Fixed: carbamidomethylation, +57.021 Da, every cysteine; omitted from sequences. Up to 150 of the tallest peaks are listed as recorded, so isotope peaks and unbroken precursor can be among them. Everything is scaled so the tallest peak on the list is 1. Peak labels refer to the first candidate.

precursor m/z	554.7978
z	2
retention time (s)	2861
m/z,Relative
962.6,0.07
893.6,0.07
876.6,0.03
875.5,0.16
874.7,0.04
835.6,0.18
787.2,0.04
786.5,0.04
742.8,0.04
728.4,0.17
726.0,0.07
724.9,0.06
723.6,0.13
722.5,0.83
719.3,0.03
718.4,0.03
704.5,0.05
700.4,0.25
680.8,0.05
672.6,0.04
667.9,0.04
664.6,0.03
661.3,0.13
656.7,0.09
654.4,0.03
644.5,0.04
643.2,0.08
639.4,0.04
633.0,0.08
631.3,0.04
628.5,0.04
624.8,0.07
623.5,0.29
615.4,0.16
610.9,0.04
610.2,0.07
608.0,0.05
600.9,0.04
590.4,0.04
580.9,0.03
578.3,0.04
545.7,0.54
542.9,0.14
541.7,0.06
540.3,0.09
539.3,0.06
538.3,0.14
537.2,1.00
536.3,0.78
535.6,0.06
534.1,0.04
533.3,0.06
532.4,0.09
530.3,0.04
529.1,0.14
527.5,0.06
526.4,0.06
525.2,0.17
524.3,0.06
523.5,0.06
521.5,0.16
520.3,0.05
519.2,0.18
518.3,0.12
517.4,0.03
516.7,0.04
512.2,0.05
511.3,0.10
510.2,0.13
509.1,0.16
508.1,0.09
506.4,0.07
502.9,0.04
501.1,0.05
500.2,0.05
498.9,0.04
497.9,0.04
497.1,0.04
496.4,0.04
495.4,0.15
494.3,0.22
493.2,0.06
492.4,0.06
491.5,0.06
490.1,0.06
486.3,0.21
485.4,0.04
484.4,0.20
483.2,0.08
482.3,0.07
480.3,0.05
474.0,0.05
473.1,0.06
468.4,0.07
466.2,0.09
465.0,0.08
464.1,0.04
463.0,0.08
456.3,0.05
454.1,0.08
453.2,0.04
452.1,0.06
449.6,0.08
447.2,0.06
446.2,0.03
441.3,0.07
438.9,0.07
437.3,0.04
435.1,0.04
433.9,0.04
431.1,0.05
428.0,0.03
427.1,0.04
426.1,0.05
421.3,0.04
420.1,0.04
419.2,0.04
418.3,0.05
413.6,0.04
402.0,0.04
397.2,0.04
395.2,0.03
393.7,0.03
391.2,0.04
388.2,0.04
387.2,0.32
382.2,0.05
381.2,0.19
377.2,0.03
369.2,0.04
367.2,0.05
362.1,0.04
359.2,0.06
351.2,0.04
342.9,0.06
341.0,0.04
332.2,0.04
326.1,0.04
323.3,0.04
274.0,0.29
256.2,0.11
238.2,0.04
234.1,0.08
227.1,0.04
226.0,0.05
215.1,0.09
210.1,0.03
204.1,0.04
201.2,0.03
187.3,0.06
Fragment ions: y2 +SK (234.1), y3 +F (381.2), y4 +I (494.3), y5 +E (623.5), y6 +V (722.5), y7 +I (835.6), b3 +[+27.9949]-SSA (274.0), b4 +I (387.2), b5 +V (486.3), b6 +E (615.4), b7 +I (728.4), b8 +F (875.5), b9 +S (962.6), b3-H2O (256.2), a7 (700.4), parent-H2O(2+) (545.7), y3 iso1 (382.2), b4 iso1 (388.2), y6 iso1 (723.6), b8 iso1 (876.6)
What it could be:
1. [+27.9949]-SSAIVEIFSK (0.85)
Monoisotopic mass: 1107.5812 Da
Precursor mass error: -0.1 ppm
Cleavages seen: 7 of 9
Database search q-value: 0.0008
Protein's organism: Homo sapiens
Measured neutral mass: 1107.581 Da

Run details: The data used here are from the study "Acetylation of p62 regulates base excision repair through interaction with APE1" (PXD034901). This one is from Homo sapiens. The sample: material: cells; genotype: Flag-p62 K264Q (acetylation-mimic) expression; treatment: pull-down bait Flag-p62-K264Q; extract: Flag-M2 affinity purification. The sample was digested using trypsin. The spectra come from LTQ Orbitrap Elite, and fragmentation was by CID. MS2 resolution: low (0.5 m/z tolerance).